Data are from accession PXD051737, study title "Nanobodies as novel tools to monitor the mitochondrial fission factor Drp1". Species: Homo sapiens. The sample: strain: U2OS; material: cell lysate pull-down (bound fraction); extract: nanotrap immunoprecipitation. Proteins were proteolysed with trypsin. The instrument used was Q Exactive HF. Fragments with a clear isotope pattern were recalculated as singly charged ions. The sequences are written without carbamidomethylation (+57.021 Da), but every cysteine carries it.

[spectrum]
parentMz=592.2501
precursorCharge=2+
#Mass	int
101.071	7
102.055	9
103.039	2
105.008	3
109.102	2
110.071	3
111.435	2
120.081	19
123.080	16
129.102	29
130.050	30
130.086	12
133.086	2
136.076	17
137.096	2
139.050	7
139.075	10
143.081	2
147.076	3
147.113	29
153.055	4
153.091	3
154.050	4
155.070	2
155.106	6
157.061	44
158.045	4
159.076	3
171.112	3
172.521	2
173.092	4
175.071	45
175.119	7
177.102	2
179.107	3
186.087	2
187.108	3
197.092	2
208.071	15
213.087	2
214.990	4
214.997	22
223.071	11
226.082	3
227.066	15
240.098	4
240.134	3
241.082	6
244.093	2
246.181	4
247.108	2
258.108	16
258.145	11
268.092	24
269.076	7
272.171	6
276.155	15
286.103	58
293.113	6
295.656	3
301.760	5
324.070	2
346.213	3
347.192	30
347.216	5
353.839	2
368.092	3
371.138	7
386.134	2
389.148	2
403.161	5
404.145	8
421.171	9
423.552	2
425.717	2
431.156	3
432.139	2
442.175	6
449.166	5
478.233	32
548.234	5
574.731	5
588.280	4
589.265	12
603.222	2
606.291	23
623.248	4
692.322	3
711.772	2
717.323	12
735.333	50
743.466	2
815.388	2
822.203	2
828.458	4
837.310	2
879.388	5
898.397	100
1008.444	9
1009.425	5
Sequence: (ac)-DQYEQMAEK (confidence 0.80)
Observed mass: 1182.486 Da
Peak identities: imm(Q) = 101.071, imm(E) = 102.055, y1-H2O = 129.102, a1 = 130.050, y1-NH3 = 130.086, imm(Y) = 136.076, y1 = 147.113, b1 = 158.045, a2 = 258.108, y2-H2O = 258.145, b2-H2O = 268.092, b2-NH3 = 269.076, y2 = 276.155, b2 = 286.103, internal-YE = 293.113, y3 = 347.192, internal-EQM-H2O = 371.138, internal-EQM = 389.148, a3 = 421.171, b3-H2O = 431.156, b3-NH3 = 432.139, b3 = 449.166, y4 = 478.233, y5-H2O = 588.280, y5-NH3 = 589.265, y5 = 606.291, y6-H2O = 717.323, y6 = 735.333, b6 = 837.310, y7 = 898.397, y8-H2O = 1008.444, y8-NH3 = 1009.425